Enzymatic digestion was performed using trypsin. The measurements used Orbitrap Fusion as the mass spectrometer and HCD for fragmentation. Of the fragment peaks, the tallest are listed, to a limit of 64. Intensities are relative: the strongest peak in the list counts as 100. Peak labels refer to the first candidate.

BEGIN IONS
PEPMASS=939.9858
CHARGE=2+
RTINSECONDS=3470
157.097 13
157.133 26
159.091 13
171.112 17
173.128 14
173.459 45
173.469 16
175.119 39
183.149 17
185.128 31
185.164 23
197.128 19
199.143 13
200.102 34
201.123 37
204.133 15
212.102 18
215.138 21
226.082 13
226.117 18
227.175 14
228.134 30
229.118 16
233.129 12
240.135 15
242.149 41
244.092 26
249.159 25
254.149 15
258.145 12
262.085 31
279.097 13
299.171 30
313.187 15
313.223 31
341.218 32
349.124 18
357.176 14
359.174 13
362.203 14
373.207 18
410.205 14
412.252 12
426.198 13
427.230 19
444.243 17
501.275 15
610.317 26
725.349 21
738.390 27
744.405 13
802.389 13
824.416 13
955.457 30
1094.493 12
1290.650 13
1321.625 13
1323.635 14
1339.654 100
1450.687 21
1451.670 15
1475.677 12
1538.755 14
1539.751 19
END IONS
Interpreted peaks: y2 (204.133), y4 (362.203), y6 (610.317), y7 (725.349), y8 (824.416), y9 (955.457), y13 (1339.654), y15 (1538.755), b2 (185.128), b3 (242.149), b4 (341.218), b5 (412.252), y13-H2O (1321.625), y14-NH3 (1450.687), a2 (157.133), a4 (313.223), internal GVA (228.134), internal VAQ (299.171), y15+i (1539.751)
Leading candidate: AIGVAQPTSVMVDTFGTGK
Est. probability: 0.99
PTMs: none
Chemical formula: C82H135N21O27S
Calculated mass: 1877.9557 Da
Precursor error: +0.7 ppm
Precursor neutral mass: 1877.957 Da
Peptide ends: one end was not made by the enzyme